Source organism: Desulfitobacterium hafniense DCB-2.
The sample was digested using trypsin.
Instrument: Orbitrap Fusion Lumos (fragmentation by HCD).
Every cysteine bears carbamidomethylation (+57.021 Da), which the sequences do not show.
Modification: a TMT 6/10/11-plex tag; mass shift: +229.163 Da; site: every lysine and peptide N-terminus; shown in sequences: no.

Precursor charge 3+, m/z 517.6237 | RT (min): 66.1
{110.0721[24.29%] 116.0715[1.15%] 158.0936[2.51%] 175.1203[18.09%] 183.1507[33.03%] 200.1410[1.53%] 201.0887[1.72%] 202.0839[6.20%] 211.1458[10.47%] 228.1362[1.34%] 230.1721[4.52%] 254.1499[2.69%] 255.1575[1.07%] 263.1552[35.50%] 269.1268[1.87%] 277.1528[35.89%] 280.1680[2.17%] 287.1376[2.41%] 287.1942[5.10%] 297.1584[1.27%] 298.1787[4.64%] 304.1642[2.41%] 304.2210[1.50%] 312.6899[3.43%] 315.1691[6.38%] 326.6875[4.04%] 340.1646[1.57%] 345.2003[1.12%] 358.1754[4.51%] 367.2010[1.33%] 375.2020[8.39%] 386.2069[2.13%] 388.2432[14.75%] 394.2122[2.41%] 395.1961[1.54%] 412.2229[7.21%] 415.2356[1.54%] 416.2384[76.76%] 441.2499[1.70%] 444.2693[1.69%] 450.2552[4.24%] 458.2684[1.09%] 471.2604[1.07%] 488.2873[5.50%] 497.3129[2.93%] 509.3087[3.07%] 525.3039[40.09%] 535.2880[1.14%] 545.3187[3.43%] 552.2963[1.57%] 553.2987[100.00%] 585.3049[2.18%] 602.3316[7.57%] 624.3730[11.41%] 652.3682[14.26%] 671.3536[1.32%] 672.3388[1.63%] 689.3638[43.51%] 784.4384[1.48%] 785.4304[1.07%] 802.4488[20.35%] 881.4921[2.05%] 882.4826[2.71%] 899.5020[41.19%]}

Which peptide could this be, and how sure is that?
GEHVPLSNIAER - 0.99

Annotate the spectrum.
110.0721 → Imm-H
158.0936 → y1-NH3
175.1203 → y1
183.1507 → PL-CO internal
200.1410 → NI-CO internal
201.0887 → AE internal
202.0839 → SN internal
211.1458 → PL internal
228.1362 → NI internal
230.1721 → whole tag
277.1528 → b3++
280.1680 → PLS-H2O internal
287.1376 → y2-NH3
287.1942 → b1
297.1584 → LSN-H2O internal
298.1787 → PLS internal
304.1642 → y2
315.1691 → LSN internal
326.6875 → b4++
358.1754 → y3-NH3
375.2020 → y3
386.2069 → SNIA internal
388.2432 → a2
412.2229 → PLSN internal
416.2384 → b2
441.2499 → y8-H2O++
450.2552 → y8++
471.2604 → y4-NH3
488.2873 → y4
525.3039 → a3
535.2880 → b3-H2O
553.2987 → b3
585.3049 → y5-NH3
602.3316 → y5
624.3730 → a4
652.3682 → b4
671.3536 → y6-H2O
672.3388 → y6-NH3
689.3638 → y6
784.4384 → y7-H2O
785.4304 → y7-NH3
802.4488 → y7
881.4921 → y8-H2O
882.4826 → y8-NH3
899.5020 → y8

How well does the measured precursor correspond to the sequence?
That is an error of +5.0 ppm, since the calculated m/z is 517.6211.

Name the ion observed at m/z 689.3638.
mz=689.3638; ion=y6; description=the last 6 residues (SNIAER), charge 1+

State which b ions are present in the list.
b1, b2, b3 and b4.